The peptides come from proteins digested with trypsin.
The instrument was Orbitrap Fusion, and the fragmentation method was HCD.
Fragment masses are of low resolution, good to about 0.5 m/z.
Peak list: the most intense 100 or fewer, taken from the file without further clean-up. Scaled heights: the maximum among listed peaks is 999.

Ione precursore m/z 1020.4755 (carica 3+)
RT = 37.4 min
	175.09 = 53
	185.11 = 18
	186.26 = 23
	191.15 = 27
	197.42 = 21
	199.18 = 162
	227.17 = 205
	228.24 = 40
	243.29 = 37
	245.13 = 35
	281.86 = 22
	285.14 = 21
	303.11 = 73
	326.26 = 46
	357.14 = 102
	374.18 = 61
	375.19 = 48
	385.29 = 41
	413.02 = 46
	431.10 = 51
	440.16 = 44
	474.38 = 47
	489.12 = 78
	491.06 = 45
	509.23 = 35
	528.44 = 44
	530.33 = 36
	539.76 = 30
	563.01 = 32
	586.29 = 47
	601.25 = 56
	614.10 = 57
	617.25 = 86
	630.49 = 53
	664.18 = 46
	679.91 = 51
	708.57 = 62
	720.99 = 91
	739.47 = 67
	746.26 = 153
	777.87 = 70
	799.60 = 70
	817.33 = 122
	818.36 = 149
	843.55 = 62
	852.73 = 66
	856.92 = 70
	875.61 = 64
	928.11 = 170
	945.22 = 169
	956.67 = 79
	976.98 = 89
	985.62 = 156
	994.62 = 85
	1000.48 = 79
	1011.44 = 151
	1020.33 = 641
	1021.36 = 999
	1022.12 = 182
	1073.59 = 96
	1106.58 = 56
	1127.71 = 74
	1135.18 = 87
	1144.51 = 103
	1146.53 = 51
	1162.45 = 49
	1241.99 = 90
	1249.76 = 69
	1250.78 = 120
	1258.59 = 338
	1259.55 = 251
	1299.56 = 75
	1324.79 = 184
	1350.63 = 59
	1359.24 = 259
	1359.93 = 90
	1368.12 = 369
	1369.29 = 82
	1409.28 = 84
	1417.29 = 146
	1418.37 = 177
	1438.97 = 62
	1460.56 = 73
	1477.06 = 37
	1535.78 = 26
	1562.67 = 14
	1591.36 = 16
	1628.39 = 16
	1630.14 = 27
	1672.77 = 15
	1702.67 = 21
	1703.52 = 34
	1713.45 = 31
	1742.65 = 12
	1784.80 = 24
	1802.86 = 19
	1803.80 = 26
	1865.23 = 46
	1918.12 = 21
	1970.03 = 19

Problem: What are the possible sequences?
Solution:
* LLVSMCQGNRDENQNVNAQQAEQDAQR, 99%

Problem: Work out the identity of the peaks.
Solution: y1 = 175.09, a2 = 199.18, b2 = 227.17, y4^2 = 245.13, y2-H2O = 285.14, y2 = 303.11, b3 = 326.26, y3-NH3 = 357.14, y3 = 374.18, a4 = 385.29, y4 = 489.12, y5 = 617.25, y6 = 746.26, y7 = 817.33, y25^3 or y8 = 945.22, y9 = 1073.59, y10 = 1144.51, y22-H2O^2 = 1249.76, y11 = 1258.59, y11 13C = 1259.55, y25^2 = 1417.29, b13 = 1460.56, b15 = 1702.67, b16-NH3 = 1784.80